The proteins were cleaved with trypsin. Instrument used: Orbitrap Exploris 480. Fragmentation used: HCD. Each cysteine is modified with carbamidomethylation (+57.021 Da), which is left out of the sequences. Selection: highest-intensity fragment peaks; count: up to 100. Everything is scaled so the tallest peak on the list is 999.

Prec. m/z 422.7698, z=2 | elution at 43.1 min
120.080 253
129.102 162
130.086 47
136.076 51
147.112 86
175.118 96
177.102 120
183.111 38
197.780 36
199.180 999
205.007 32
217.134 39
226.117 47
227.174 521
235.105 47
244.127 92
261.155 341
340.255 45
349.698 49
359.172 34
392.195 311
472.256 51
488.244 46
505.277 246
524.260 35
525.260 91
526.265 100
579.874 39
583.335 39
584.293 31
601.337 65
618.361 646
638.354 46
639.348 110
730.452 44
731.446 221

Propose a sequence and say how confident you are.
LLLLMNK
Probability correct: 99%

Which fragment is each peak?
a2 199.180 | y5 618.361 | b2 227.174 | y2 261.155 | y3 392.195 | y4 505.277 | y6 731.446 | y1-H2O 129.102 | y2-NH3 244.127 | y1 147.112 | y5-NH3 601.337 | int LLMN 472.256 | y1-NH3 130.086 | b3 340.255 | int LMN 359.172